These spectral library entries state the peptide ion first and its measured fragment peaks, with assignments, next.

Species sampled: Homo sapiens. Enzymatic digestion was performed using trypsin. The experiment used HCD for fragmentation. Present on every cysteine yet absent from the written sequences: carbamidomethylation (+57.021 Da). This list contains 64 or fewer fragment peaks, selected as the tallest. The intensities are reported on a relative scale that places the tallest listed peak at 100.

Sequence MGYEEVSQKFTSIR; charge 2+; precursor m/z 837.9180
110.726	5	?
110.733	2	?
136.077	44	Imm-Y
144.466	2	?
157.108	2	y1-H2O
175.121	17	y1
179.269	2	?
184.007	2	?
189.071	4	b2
193.099	6	internal GY-CO
213.089	3	?
221.094	5	internal GY
284.010	3	?
293.116	13	internal YE
350.140	4	internal GYE
352.136	17	b3
358.164	5	internal EEV
375.238	11	y3
404.259	2	?
414.641	3	?
418.148	3	?
422.162	4	internal YEE
442.902	12	?
442.962	3	?
463.170	3	b4-H2O
476.286	24	y4
477.225	3	?
477.297	4	?
479.183	5	internal GYEE
481.179	4	b4
489.256	3	?
521.230	4	internal YEEV
568.862	3	?
598.330	3	?
610.224	11	b5
623.357	32	y5
697.339	3	?
709.292	6	b6
750.319	3	?
751.456	26	y6
757.688	3	?
772.896	4	?
848.019	3	?
879.513	18	y7
880.531	10	?
966.544	100	y8
1065.617	39	y9
1194.656	27	y10
1323.702	6	y11
1324.688	4	?
Confidence: 0.99